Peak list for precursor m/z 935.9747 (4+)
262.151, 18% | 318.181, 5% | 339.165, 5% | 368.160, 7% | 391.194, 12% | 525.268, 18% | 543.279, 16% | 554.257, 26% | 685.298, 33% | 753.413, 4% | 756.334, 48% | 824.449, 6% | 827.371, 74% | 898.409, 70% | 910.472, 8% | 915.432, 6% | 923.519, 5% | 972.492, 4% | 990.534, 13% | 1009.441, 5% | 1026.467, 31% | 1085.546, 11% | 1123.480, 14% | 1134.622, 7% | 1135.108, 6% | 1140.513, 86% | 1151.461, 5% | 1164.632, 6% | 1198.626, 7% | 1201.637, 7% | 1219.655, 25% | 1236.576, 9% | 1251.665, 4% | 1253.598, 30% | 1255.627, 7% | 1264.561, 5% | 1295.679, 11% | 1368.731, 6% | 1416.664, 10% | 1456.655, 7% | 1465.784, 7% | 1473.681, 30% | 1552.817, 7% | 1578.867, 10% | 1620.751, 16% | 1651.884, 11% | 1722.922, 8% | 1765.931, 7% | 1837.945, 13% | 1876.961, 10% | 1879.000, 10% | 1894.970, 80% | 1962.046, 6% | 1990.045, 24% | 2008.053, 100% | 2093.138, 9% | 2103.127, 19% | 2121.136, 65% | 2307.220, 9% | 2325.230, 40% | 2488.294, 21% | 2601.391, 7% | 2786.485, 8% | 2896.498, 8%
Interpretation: ELGKDPIAVGDRPGFVADGLLFGYLNQAAAMYESR
Reliability: very strong, 99%
Molecular formula: C168H258N44O51S; Calculated mass: 3739.8668 Da; Mass error: +0.8 ppm; Intensity explained: 85%; From protein: 3-hydroxybutyryl-CoA dehydrogenase (mmgB1, A0ABY3YV66); Location: 202-236; Species: Streptomyces rimosus; Precursor neutral mass: 3739.870 Da; Order taken from the database: E1-D5, P6-I7, G10-R12, P13-F15, S34-R35
Peak labels: 262.15 (y2), 391.19 (y3), 554.26 (y4), 685.30 (y5), 756.33 (y6), 827.37 (y7), 898.41 (y8), 1026.47 (y9), 1140.51 (y10), 1253.60 (y11), 1416.66 (y12), 1473.68 (y13), 1620.75 (y14), 543.28 (b5), 753.41 (b7), 824.45 (b8), 923.52 (b9), 1251.67 (b12), 1552.82 (b15), 1651.88 (b16), 1722.92 (b17), 1837.95 (b18), 1894.97 (b19), 2008.05 (b20), 2121.14 (b21), 2325.23 (b23), 2488.29 (b24), 2601.39 (b25), 1009.44 (y9-NH3), 1123.48 (y10-NH3), 1236.58 (y11-NH3), 1456.66 (y13-NH3), 525.27 (b5-H2O), 910.47 (b18-H2O^2+), 1876.96 (b19-H2O), 1990.05 (b20-H2O), 2103.13 (b21-H2O), 2307.22 (b23-H2O), 2896.50 (b28-H2O), 2093.14 (a21), 318.18 (int FVA), 368.16 (int FGY)

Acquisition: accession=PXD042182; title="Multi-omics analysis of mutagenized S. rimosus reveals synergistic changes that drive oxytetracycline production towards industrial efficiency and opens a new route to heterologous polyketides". Source species: Streptomyces rimosus subsp. rimosus. Experimental condition: material: cells. Protein digestion was performed with trypsin. The mass spectrometer used for acquisition was Q Exactive HF. Fragment m/z values are singly charged equivalents where a charge could be assigned, and as recorded otherwise.